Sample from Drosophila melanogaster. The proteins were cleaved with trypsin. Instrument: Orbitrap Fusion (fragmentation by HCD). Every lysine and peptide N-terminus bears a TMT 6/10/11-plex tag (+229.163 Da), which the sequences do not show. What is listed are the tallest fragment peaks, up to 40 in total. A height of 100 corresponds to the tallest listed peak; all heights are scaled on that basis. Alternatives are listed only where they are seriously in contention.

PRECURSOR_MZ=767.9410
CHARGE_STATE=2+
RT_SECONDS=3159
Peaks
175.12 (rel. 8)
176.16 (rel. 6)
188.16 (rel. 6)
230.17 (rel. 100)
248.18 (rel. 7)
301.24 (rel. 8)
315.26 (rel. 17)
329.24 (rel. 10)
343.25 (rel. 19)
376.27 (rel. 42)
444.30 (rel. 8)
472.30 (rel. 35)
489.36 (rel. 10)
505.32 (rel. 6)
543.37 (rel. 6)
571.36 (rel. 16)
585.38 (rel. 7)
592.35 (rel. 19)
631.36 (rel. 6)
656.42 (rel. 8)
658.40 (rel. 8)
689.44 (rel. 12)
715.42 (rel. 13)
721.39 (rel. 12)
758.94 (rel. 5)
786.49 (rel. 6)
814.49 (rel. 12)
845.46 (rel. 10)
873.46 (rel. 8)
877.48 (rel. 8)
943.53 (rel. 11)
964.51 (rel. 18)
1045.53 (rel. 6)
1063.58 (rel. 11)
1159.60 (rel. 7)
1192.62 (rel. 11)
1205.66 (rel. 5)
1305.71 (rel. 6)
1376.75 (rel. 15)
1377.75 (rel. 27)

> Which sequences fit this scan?
LEVSGVESEK
Est. probability: 99%
Not ruled out: none found

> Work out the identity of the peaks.
230.17 intact tag
376.27 y1
472.30 b2
343.25 b1
592.35 y3
964.51 y7
315.26 a1
571.36 b3
715.42 b5
721.39 y4
814.49 b6
1063.58 y8
1192.62 y9
943.53 b7
877.48 y6
658.40 b4
444.30 a2
1159.60 b9
786.49 a6
505.32 y2
543.37 a3
758.94 prec-H2O++
Looks chimeric with: VSSQVDAEIK [z=2] - y2 489.36, b4 631.36, y4 689.44, b6 845.46, b8 1045.53, y9 1205.66